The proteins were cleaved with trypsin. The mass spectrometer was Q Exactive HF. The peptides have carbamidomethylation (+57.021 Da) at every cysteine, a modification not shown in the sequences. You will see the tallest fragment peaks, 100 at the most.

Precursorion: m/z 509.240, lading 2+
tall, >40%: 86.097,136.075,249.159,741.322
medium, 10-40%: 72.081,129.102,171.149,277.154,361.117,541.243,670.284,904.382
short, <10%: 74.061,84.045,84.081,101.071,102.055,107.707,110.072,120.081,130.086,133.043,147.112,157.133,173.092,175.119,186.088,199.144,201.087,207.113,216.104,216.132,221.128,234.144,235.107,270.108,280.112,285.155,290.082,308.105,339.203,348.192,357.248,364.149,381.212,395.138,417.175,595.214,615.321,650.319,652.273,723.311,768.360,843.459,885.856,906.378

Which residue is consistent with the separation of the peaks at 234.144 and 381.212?
Here the gap is 147.068, a match for phenylalanine (F) with its residue mass of 147.068.

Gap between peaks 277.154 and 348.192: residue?
The gap equals 71.038 and corresponds to alanine (A), which has a residue mass of 71.037.

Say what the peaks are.
136.075: Y immonium
249.159: a2
741.322: y6
86.097: L/I immonium
904.382: y7
277.154: b2
541.243: y4
670.284: y5
361.117: AEC internal
129.102: y1-H2O
381.212: y3
234.144: y2
147.112: y1
84.081: K-NH3 immonium
120.081: F immonium
207.113: YA-CO internal
133.043: C(cam) immonium
235.107: YA internal
280.112: CF-CO internal
84.045: E-H2O immonium
130.086: y1-NH3
201.087: AE internal
652.273: y5-H2O
723.311: y6-H2O
173.092: AE-CO internal
102.055: E immonium
395.138: CFS internal
348.192: b3
308.105: CF internal
364.149: YAE internal
290.082: EC internal
216.132: y2-H2O

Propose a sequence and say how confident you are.
LYAECFSK - 99%

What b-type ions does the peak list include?
b2 and b3.